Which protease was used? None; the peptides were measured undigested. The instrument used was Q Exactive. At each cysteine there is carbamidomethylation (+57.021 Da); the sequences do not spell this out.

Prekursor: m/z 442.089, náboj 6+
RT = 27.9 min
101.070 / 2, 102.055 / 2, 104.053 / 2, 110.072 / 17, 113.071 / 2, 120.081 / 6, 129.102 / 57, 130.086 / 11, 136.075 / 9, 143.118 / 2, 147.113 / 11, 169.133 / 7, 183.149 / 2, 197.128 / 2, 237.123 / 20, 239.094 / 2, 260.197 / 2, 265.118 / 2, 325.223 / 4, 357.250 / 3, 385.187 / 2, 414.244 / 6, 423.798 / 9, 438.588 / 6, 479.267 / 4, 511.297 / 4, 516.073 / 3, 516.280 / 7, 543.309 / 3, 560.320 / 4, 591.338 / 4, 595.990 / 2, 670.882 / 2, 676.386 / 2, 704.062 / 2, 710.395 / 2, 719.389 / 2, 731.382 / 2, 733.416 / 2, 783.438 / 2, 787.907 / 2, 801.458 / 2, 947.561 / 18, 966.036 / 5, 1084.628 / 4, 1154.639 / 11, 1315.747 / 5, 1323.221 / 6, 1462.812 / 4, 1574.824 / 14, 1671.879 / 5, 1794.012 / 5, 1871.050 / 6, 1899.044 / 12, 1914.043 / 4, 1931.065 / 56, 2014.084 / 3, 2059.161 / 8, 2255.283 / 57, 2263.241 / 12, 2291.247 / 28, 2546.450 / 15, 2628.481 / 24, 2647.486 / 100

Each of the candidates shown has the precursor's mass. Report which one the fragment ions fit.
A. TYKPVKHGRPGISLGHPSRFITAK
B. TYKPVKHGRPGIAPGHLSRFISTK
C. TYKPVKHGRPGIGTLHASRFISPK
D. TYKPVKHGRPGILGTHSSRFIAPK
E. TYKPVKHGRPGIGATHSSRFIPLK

E
A count of matched b and y ions gives 9 for A, 9 for B, 9 for C, 9 for D and 14 for E.

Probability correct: 0.99
Fragment assignments: y1 147.113, y2 260.197, y3 357.250, y8 947.561, y9 1084.628, y17 1794.012, y18 1931.065, y18^2 966.036, y19 2059.161, y21 2255.283, y23 2546.450, b2 265.118, b14 1462.812, b21 2291.247, y1-H2O 129.102, y1-NH3 130.086, y14-H2O^2 733.416, y18-NH3 1914.043, b19-NH3 2014.084, a2 237.123, a21 2263.241, parent 2647.486, internal PV-CO 169.133, internal PV 197.128, internal KPV 325.223, H immonium 110.072, F immonium 120.081, Y immonium 136.075